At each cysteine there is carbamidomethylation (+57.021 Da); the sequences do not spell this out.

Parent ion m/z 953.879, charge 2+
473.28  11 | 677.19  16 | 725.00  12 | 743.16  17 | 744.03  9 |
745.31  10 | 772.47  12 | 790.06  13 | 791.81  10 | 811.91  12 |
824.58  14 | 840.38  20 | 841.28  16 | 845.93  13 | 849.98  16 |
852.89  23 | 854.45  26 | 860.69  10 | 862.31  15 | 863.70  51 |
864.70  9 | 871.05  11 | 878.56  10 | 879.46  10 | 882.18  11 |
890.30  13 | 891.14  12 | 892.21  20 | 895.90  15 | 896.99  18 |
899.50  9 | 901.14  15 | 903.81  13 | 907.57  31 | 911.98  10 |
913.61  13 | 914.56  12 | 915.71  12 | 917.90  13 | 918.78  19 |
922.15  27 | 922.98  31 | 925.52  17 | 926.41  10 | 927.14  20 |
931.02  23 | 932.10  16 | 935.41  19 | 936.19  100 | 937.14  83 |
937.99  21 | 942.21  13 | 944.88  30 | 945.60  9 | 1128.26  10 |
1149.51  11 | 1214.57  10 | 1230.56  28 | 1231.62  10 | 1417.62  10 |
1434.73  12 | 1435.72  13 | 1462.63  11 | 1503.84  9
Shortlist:
  (ac)-SCRPSCYGGYGFSGFY [40%]
Precursor neutral mass: 1905.743 Da
Fragment ions:
473.28  11 y4 | 677.19  16 y6 | 725.00  12 none | 743.16  17 none | 744.03  9 none |
745.31  10 none | 772.47  12 none | 790.06  13 b6 or b14++ | 791.81  10 none | 811.91  12 none |
824.58  14 none | 840.38  20 y7 | 841.28  16 none | 845.93  13 none | 849.98  16 none |
852.89  23 none | 854.45  26 none | 860.69  10 none | 862.31  15 none | 863.70  51 b15++ |
864.70  9 none | 871.05  11 none | 878.56  10 none | 879.46  10 none | 882.18  11 none |
890.30  13 none | 891.14  12 none | 892.21  20 none | 895.90  15 none | 896.99  18 none |
899.50  9 none | 901.14  15 none | 903.81  13 none | 907.57  31 none | 911.98  10 none |
913.61  13 none | 914.56  12 none | 915.71  12 none | 917.90  13 none | 918.78  19 none |
922.15  27 none | 922.98  31 none | 925.52  17 none | 926.41  10 none | 927.14  20 none |
931.02  23 none | 932.10  16 none | 935.41  19 b7-H2O | 936.19  100 b7-NH3 | 937.14  83 none |
937.99  21 none | 942.21  13 none | 944.88  30 parent-H2O++ | 945.60  9 none | 1128.26  10 none |
1149.51  11 none | 1214.57  10 none | 1230.56  28 b10 | 1231.62  10 b10 iso1 | 1417.62  10 none |
1434.73  12 none | 1435.72  13 none | 1462.63  11 none | 1503.84  9 none

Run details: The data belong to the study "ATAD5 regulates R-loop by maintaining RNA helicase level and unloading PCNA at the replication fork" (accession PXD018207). The sample was obtained from Homo sapiens. Recorded for this sample: strain: HEK293T; material: nuclear extract; extract: Strep-Tactin pull-down. The digestion used trypsin. MS/MS on Orbitrap Fusion Lumos, fragmentation by CID. Fragments were measured at unit resolution, so match them within 0.5 m/z.